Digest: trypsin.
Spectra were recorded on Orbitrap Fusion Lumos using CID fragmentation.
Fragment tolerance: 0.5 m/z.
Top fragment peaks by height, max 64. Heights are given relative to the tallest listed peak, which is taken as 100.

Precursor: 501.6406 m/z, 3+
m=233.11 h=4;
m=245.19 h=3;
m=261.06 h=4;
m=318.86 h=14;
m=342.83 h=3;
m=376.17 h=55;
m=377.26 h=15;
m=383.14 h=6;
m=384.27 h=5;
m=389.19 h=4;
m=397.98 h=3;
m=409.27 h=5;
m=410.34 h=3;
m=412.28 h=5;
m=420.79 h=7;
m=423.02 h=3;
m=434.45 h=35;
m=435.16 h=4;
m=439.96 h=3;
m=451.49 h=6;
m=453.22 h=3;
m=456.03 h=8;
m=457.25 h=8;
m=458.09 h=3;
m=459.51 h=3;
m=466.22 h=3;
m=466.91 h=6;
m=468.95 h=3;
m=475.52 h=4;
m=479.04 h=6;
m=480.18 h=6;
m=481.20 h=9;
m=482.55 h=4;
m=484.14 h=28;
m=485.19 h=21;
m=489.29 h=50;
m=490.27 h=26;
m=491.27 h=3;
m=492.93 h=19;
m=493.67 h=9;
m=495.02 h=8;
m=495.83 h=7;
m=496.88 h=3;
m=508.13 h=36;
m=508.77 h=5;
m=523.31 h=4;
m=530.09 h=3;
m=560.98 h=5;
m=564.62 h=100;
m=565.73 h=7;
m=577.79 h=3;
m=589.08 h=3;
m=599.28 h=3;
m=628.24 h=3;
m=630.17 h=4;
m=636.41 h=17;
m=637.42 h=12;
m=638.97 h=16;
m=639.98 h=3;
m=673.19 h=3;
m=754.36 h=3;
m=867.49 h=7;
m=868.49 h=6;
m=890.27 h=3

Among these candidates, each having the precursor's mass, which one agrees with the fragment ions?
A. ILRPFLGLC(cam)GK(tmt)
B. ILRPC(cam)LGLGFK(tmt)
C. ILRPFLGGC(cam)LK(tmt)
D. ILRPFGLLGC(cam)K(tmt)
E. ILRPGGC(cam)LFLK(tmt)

Option E. Tally of matched b and y ions: 7 for A, 10 for B, 9 for C, 10 for D and 15 for E.

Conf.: secure
Fragment ions:
  564.62 b10^2+
  376.17 y1
  489.29 y2
  508.13 b9^2+
  434.45 b8^2+
  484.14 y6^2+
  636.41 y3
  638.97 y9^2+
  377.26 y1 13C
  318.86 y3^2+
  867.49 b8
  383.14 b3
  754.36 b7